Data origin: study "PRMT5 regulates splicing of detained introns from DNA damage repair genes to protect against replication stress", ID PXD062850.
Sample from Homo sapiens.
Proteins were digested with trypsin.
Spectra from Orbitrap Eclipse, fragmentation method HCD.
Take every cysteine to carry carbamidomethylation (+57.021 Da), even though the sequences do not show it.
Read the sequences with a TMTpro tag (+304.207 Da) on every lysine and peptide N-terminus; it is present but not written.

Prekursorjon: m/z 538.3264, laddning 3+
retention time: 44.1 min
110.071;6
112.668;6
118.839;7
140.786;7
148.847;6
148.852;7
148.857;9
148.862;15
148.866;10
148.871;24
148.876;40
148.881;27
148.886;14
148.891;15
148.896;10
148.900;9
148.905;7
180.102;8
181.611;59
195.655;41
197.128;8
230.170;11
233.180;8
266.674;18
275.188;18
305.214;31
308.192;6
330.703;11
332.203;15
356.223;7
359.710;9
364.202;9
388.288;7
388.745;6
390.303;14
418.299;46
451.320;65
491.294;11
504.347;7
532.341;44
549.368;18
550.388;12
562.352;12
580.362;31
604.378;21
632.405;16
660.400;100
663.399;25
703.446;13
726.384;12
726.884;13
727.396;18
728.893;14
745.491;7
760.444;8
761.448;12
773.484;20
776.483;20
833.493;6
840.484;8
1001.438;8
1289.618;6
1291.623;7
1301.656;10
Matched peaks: {"y1": 451.320, "y2": 580.362, "y3": 727.396, "y3++": 364.202, "y4": 840.484, "b1": 418.299, "b2": 532.341, "b3": 660.400, "b4": 773.484, "y2-H2O": 562.352, "y3-CH4SO": 663.399, "y3-CH4SO++": 332.203, "y4-CH4SO": 776.483, "a1": 390.303, "a2": 504.347, "a3": 632.405, "a4": 745.491, "tag ion": 305.214}
Best match: INQILM[+15.9949]EK, firm
Molecular formula: C59[13C]14H127N13[15N]4O20S
Theoretical neutral mass: 1611.9515 Da
Mass error: +3.6 ppm
Matched intensity: 45%
Cleavages seen: 7 of 7
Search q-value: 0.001
Protein match: Integrator complex subunit 3 (INTS3, Q68E01)
Residues: 126-133
Species: Homo sapiens
Order not shown by the fragments: none